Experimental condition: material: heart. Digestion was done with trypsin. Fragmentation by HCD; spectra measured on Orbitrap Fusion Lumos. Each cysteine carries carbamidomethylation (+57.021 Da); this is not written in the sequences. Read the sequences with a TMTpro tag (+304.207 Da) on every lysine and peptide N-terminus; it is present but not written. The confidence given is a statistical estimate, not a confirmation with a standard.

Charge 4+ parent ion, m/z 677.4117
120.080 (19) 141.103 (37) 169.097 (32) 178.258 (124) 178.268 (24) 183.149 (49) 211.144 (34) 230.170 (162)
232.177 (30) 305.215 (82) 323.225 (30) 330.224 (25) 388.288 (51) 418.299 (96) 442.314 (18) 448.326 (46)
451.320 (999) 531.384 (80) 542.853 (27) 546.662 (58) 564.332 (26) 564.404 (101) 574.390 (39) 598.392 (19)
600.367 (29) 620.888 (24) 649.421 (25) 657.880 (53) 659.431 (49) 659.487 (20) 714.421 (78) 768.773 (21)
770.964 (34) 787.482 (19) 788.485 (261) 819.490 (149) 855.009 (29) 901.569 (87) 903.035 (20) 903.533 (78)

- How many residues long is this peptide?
  Length: 16 residues.

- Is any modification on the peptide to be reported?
  Modifications to report: none.

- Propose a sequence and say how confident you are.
  ILQELPAPLLDDNSKK
Conf.: very high, 99%
Alternative assignments: n/a

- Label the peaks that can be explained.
  451.320 is y1 +K | 442.314 is y2^2 +K | 542.853 is y4^2 +NS | 600.367 is y5^2 +D | 657.880 is y6^2 +D | 714.421 is y7^2 +L | 770.964 is y8^2 +L | 819.490 is y9^2 +P | 546.662 is y9^3 | 855.009 is y10^2 +A | 903.533 is y11^2 +P | 418.299 is b1 +I | 531.384 is b2 +L | 788.485 is b4 +QE | 901.569 is b5 +L | 141.103 is int. PA-CO | 169.097 is int. PA | 183.149 is int. LP-CO | 211.144 is int. LP | 305.215 is intact tag

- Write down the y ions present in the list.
  y1, y2, y4, y5, y6, y7, y8, y9, y10 and y11.

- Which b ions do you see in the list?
  b1, b2, b4 and b5.